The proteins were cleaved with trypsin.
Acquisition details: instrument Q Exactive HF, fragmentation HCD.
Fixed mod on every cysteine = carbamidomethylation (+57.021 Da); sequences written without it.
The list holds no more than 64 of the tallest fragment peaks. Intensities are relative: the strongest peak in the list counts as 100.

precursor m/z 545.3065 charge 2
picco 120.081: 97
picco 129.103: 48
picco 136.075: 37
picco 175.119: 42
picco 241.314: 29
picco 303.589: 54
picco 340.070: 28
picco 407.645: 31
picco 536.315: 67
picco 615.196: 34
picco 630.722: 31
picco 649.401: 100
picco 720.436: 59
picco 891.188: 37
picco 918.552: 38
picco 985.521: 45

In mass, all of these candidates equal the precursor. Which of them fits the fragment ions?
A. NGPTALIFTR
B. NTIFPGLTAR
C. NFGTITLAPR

Choose A, NGPTALIFTR. Matches among the b and y ions: 5 for A, 1 for B and 1 for C.

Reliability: 99%
Annotated peaks:
  649.401 y5
  120.081 immonium F
  536.315 y4
  720.436 y6
  175.119 y1
  918.552 y8